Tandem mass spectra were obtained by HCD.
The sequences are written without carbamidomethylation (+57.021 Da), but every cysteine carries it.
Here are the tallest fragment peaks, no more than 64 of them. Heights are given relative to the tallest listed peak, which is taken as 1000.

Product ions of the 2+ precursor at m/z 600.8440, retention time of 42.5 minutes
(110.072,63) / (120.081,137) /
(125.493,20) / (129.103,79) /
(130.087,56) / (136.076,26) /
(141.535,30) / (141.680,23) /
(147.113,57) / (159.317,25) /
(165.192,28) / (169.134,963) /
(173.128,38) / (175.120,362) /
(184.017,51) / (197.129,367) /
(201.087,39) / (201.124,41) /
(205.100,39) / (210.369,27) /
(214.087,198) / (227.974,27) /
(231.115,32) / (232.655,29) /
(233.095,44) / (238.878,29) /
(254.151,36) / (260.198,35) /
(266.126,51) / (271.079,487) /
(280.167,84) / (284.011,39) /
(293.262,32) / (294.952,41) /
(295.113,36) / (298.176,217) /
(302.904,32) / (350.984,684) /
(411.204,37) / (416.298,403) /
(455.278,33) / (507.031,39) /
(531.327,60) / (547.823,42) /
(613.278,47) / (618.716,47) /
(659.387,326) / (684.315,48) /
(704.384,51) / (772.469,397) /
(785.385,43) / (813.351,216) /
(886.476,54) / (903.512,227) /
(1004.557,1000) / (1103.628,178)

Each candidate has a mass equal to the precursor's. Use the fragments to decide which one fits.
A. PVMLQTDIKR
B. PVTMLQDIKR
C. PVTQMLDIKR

Answer: B
Series b and y, matched ions: 7 for A, 11 for B and 9 for C.

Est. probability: 99%
What each peak is:
m/z 169.134: a_2
m/z 173.128: int. VT-CO
m/z 175.120: y_1
m/z 197.129: b_2
m/z 201.124: int. VT
m/z 205.100: int. TM-CO
m/z 233.095: int. TM
m/z 280.167: b_3-H2O
m/z 298.176: b_3
m/z 411.204: b_4-H2O
m/z 416.298: y_3
m/z 531.327: y_4
m/z 659.387: y_5
m/z 772.469: y_6
m/z 785.385: b_7
m/z 886.476: y_7-NH3
m/z 903.512: y_7
m/z 1004.557: y_8
m/z 1103.628: y_9